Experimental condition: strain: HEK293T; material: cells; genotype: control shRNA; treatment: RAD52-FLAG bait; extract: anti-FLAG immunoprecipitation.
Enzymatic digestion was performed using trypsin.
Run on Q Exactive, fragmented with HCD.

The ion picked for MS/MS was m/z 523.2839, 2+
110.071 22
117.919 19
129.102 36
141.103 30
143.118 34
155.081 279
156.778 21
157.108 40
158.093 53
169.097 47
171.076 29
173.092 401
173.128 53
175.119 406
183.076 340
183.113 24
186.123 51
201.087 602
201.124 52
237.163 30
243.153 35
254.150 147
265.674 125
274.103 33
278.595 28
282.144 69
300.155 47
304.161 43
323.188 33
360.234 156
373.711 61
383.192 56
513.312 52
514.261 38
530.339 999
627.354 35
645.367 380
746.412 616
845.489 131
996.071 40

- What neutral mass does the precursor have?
  Multiplying (m/z − 1.00728) by 2 gives a neutral mass of 1044.553 Da.

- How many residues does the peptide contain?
  9 residues.

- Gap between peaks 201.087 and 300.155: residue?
  The gap equals 99.068 and corresponds to valine (V), which has a residue mass of 99.068.

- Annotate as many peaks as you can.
  175.12 = y1 +R, 360.23 = y2 +K[+57.0215], 530.34 = y4 +GL, 265.67 = y4^2+, 645.37 = y5 +D, 323.19 = y5^2+, 746.41 = y6 +T, 373.71 = y6^2+, 845.49 = y7 +V, 201.09 = b2 +EA, 300.16 = b3 +V, 157.11 = y1-18, 158.09 = y1-17, 513.31 = y4-17, 627.35 = y5-18, 183.08 = b2-18, 282.14 = b3-18, 383.19 = b4-18, 173.09 = a2, 173.13 = internal VT-28, 183.11 = internal VT-18, 201.12 = internal VT, 274.10 = internal TDG

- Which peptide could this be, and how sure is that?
  EAVTDGLK[+57.0215]R
Probability: 0.90